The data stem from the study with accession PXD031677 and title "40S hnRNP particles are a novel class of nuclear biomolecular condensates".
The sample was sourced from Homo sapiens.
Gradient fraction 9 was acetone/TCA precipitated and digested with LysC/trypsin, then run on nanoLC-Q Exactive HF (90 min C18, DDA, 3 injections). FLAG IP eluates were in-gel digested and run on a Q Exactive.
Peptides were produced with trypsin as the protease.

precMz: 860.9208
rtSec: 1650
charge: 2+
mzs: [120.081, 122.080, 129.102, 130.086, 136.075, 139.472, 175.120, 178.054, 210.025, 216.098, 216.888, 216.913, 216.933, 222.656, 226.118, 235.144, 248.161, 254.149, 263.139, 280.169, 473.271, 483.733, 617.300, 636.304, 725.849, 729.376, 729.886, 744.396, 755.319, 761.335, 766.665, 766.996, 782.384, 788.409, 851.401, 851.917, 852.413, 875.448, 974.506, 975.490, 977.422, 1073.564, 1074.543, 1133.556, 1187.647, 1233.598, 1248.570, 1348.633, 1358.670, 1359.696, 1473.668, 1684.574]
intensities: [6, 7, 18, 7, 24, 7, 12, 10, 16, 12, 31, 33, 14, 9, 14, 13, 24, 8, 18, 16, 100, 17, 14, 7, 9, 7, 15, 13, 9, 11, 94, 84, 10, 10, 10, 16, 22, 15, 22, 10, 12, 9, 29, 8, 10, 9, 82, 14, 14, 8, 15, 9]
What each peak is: 248.16 y2; 473.27 y4; 744.40 y6; 875.45 y7; 974.51 y8; 1073.56 y9; 1233.60 y10; 617.30 y10^2; 1348.63 y11; 1133.56 b10; 1248.57 b11; 1473.67 b13; 129.10 y1-18; 130.09 y1-17; 254.15 b3-18; 851.92 p-18^2; 852.41 p-17^2
Best candidate: GTLTDC(+57.02)VVMRDPQTK
Confidence in the match: 99%
Elemental formula: C70H121N21O25S2 | Monoisotopic mass: 1719.8284 Da | Precursor error: -0.8 ppm | Matched intensity: 39% | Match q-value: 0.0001 | Cleavage: one end was not made by the enzyme | Order not fixed by the main ion series: G1-T4, P12-Q13, T14-K15